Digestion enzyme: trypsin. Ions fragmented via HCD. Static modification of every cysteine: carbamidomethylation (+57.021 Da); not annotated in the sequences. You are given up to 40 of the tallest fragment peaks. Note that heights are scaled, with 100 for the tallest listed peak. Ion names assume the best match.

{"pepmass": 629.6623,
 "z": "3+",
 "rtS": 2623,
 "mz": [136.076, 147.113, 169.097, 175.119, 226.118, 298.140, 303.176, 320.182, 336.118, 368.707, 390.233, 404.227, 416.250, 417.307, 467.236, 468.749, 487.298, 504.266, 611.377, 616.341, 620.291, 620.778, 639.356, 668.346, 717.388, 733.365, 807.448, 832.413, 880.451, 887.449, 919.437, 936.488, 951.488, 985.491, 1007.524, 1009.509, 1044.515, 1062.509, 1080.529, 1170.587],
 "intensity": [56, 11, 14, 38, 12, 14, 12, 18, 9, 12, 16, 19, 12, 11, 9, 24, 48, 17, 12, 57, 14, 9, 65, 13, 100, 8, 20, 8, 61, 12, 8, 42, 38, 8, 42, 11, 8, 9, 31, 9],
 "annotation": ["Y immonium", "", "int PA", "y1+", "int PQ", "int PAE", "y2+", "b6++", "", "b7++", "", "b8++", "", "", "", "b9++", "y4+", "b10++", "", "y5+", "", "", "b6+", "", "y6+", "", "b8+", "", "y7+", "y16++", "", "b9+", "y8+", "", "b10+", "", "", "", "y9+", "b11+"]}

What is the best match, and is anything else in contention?
1) LGSRPQPAEAYTEAIQR 99%

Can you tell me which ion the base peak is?
m/z 717.388: y6+, the last 6 residues (TEAIQR), charge 1+.